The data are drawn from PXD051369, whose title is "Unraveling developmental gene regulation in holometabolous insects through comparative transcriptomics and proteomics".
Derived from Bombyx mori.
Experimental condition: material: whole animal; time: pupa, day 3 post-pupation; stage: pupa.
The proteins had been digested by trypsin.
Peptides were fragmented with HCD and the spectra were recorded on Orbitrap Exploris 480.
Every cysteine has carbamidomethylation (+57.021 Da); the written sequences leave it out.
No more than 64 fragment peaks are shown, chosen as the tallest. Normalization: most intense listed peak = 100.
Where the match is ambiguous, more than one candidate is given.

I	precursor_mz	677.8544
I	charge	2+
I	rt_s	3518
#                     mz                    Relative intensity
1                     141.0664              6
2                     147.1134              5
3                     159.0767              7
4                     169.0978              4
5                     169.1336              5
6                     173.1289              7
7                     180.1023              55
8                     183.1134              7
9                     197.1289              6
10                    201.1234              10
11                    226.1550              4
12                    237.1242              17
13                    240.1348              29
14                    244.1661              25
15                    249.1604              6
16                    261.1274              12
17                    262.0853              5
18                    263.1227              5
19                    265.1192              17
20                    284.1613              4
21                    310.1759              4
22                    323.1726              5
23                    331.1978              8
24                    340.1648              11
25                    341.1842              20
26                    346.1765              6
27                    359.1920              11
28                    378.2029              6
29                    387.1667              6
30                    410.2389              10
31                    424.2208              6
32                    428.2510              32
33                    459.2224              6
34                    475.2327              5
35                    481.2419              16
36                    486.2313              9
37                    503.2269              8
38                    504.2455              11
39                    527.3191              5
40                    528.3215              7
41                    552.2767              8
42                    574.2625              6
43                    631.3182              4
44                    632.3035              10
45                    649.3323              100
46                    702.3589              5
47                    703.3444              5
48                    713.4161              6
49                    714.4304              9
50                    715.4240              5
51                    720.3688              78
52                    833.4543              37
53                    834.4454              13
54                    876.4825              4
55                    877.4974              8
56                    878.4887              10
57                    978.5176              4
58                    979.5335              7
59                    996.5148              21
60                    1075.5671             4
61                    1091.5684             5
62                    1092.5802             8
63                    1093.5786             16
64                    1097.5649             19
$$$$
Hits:
- GTVTYIAPAGNYK [0.99]
Calculated monoisotopic mass: 1353.6929 Da
Error: +1.0 ppm
Cleavages seen: 11 of 12
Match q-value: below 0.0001
From protein: H(+)-transporting two-sector ATPase (100037424, A1E9B3)
Location: 174-186
Order not fixed by the main ion series: G1-T2
Matched peaks: b2-H2O at 141.0664, y1 at 147.1134, b2 at 159.0767, int AP at 169.0978, int TV-CO at 173.1289, int TV-H2O at 183.1134, int TV at 201.1234, int TY-CO at 237.1242, b3-H2O at 240.1348, int TY at 265.1192, y2 at 310.1759, int PAGN at 340.1648, b4-H2O at 341.1842, b4 at 359.1920, int TYI at 378.2029, y3 at 424.2208, y4 at 481.2419, int PAGNY at 503.2269, b5-H2O at 504.2455, y5 at 552.2767, y6-NH3 at 632.3035, y6 at 649.3323, y7-NH3 at 703.3444, y7 at 720.3688, y8 at 833.4543, y9 at 996.5148, y10 at 1097.5649
Apparently also in the isolation window: IM[Oxidation]NTYSVVPSPK, charge 2, m/z 676.35; its peaks: y2 at 244.1661, b2 at 261.1274, y3 at 331.1978, y4 at 428.2510, y5 at 527.3191, y7 at 713.4161, y8 at 876.4825, y10 at 1091.5684